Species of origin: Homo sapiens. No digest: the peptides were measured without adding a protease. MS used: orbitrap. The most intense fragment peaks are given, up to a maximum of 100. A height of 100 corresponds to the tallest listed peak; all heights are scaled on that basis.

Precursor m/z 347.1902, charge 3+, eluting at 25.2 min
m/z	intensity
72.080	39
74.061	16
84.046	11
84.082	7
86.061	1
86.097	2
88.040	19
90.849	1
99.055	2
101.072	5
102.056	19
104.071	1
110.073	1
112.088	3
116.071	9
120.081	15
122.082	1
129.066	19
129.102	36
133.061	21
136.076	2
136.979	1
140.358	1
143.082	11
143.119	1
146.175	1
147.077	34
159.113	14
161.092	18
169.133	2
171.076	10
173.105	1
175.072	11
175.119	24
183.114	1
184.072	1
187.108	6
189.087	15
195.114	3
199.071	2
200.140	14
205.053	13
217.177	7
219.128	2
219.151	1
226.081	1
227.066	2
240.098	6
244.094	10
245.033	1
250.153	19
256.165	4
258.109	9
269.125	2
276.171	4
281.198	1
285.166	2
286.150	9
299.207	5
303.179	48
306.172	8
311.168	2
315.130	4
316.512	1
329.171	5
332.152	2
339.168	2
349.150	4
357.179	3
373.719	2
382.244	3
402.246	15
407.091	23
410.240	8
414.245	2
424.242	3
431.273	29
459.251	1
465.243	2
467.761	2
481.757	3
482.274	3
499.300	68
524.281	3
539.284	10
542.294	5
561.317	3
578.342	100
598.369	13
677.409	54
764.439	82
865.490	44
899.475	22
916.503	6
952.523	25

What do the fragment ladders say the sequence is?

Neutral mass 1038.549 Da (precursor m/z 347.1902, 3+).

From the C-terminus, the y series, with water plus one proton (19.018) as its origin:
y1 175.119: +156.101 = R
y2 303.179: +128.060 = Q
y3 431.273: +128.094 = K
y4 578.342: +147.069 = F
y5 677.409: +99.067 = V
y6 764.439: +87.030 = S
y7 865.490: +101.051 = T
y8 952.523: +87.033 = S
The whole peptide (MH+) lies 87.03 above the last y ion, matching S

For the matched peptide, SSTSVFKQR, the calculated mass is 1038.546 Da.

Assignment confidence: confident, 99%
Assigned peaks: imm(V) = 72.08; imm(T) = 74.06; imm(Q-NH3) = 84.05; imm(K-NH3) = 84.08; imm(Q) = 101.07; imm(R-NH3) = 112.09; imm(F) = 120.08; a2 = 147.08; int. SV-CO = 159.11; int. ST-CO = 161.09; int. ST-H2O = 171.08; b2 = 175.07; y1 = 175.12; int. SV = 187.11; int. ST = 189.09; b3-H2O = 258.11; int. FK = 276.17; y2-H2O = 285.17; y2-NH3 = 286.15; y2 = 303.18; y6-H2O²⁺ = 373.72; y3-NH3 = 414.25; y7-H2O²⁺ = 424.24; y3 = 431.27; y8-H2O²⁺ = 467.76; y4-NH3 = 561.32; y4 = 578.34; y5 = 677.41; y6 = 764.44; y7 = 865.49; y8 = 952.52
Another precursor seems to contribute: DQAKVPVQR (3+), giving b2 = 244.09; b3 = 315.13; y3 = 402.25; y4 = 499.30; b5 = 542.29; y5 = 598.37